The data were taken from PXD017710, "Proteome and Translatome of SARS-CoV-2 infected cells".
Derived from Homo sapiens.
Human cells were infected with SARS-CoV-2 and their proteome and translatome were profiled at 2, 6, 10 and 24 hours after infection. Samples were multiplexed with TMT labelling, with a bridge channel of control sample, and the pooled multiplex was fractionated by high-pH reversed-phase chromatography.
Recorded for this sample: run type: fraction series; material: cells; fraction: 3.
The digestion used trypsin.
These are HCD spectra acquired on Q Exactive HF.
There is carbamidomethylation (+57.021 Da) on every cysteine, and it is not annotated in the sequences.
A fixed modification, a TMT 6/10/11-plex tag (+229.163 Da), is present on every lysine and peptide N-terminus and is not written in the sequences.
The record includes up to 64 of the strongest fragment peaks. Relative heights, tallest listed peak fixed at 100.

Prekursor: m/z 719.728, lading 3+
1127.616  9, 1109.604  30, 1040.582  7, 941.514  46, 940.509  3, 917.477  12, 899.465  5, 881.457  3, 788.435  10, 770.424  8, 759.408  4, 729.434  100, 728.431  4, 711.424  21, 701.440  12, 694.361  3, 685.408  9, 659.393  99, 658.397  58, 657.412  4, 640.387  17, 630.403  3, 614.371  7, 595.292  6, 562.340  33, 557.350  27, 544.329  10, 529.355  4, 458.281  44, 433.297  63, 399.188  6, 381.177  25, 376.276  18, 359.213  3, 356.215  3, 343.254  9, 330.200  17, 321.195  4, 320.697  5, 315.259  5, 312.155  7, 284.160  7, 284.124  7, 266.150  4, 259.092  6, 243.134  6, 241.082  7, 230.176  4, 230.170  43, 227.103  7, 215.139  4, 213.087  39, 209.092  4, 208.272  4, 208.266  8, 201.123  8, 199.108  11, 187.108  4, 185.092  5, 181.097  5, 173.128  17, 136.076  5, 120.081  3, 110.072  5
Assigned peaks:
internal VT-28: 173.128
internal PD-28: 185.092
internal VS: 187.108
internal EP-28: 199.108
internal VT: 201.123
internal EP-18: 209.092
internal PD: 213.087
internal IE-28: 215.139
internal EP: 227.103
tag ion: 230.170
internal EE-18: 241.082
internal IE: 243.134
internal EE: 259.092
internal APD: 284.124
internal PDV: 312.155
a1: 315.259
y4-18^2: 321.195
y4^2: 330.200
b1: 343.254
y1: 376.276
internal PDVS: 399.188
y2: 433.297
b2: 458.281
a3: 529.355
y3-18: 544.329
b3: 557.350
y3: 562.340
a4: 630.403
b4-18: 640.387
b4: 658.397
y4: 659.393
a5: 701.440
b5-18: 711.424
b5: 729.434
y5-18: 770.424
y5: 788.435
y6-18: 899.465
y6: 917.477
b7: 941.514
b8: 1040.582
b9-18: 1109.604
b9: 1127.616
Rank 1: IDVTAPDVSIEEPEGK
Posterior probability: 99%
Theoretical neutral mass: 2156.1618 Da
Matched intensity: 87%
Backbone bonds with an ion: 14 of 15
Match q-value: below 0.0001
Protein: Neuroblast differentiation-associated protein AHNAK (AHNAK, Q09666)
Position in protein: 785-800
Measured neutral mass: 2156.162 Da